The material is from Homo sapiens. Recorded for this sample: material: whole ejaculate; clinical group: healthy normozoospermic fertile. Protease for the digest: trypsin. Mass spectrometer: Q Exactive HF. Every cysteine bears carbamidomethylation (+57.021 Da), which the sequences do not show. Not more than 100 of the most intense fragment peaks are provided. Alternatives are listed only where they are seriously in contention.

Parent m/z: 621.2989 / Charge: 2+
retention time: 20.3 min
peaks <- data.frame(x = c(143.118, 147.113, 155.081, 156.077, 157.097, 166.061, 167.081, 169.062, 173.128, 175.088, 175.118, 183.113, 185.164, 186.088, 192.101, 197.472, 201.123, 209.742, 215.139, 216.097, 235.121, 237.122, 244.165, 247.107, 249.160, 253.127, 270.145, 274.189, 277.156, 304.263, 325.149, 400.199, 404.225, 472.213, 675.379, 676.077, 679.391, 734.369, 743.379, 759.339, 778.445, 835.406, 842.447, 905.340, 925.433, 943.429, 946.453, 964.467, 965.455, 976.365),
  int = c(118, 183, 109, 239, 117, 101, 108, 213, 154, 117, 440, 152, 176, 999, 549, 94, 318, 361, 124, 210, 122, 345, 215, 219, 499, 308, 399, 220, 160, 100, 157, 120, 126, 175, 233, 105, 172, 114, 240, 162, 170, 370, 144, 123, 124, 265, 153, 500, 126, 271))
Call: GQLPSGSSQFPH (confident)
Monoisotopic mass: 1240.5836 Da
Precursor mass error: -0.3 ppm
Matched intensity: 24%
Measured neutral mass: 1240.583 Da
Termini: one end was not made by the enzyme
Order taken from the database: G1-Q2, P4-S5, G6-Q9
Assigned peaks:
y1 156.077
b2-17 169.062
b2 186.088
y2-18 235.121
y2 253.127
y3 400.199
y9^2+ 472.213
y7 759.339
y9-18 925.433
y9 943.429